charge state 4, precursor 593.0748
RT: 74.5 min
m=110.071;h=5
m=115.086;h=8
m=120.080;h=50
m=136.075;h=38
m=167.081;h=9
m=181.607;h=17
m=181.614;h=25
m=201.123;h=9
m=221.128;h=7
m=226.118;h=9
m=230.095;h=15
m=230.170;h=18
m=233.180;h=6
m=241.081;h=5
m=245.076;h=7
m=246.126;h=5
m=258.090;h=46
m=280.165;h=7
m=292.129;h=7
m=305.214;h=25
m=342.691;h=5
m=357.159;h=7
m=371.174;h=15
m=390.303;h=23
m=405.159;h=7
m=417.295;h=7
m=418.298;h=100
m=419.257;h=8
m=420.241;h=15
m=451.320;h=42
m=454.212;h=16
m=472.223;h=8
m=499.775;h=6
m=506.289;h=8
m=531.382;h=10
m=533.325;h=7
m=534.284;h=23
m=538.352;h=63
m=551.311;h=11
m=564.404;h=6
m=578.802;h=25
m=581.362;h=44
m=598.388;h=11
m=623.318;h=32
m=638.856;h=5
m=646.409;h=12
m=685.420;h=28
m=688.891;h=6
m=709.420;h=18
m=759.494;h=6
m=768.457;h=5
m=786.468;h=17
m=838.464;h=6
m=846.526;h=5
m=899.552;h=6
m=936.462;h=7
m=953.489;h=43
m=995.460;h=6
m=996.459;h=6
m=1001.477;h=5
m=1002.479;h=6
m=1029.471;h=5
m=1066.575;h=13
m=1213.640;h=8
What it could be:
1. [TMTpro]-IYQEDIFPC[Carbamidomethyl]LTFSK[TMTpro] (very strong)
Chemical formula: C98[13C]14H171N19[15N]4O30S
Matched intensity: 62%
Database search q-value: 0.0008
Protein: Rab-3A-interacting protein (RAB3IP, Q96QF0)
Taxon: Homo sapiens
Observed mass: 2368.270 Da
Order not fixed by the main ion series: P8-C9
Ion assignments: 451.320 [y1+ +K[TMTpro]], 538.352 [y2+ +S], 685.420 [y3+ +F], 786.468 [y4+ +T], 899.552 [y5+ +L], 418.298 [b1+ +[TMTpro]-I], 581.362 [b2+ +Y], 709.420 [b3+ +Q], 838.464 [b4+ +E], 953.489 [b5+ +D], 1066.575 [b6+ +I], 1213.640 [b7+ +F], 768.457 [y4-H2O+], 936.462 [b5-NH3+], 390.303 [a1+], 230.095 [internal PC[Carbamidomethyl]-CO], 245.076 [internal ED], 258.090 [internal PC[Carbamidomethyl]], 292.129 [internal YQ], 371.174 [internal PC[Carbamidomethyl]L], 405.159 [internal FPC[Carbamidomethyl]], 472.223 [internal PC[Carbamidomethyl]LT], 120.080 [F immonium], 136.075 [Y immonium], 305.214 [cleaved tag]

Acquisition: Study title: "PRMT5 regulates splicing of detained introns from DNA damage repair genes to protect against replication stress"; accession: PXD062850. Sample source (organism): Homo sapiens. Sample details: material: Merkel cell carcinoma cells. The digest was prepared with trypsin. Run on Orbitrap Eclipse, fragmented with HCD.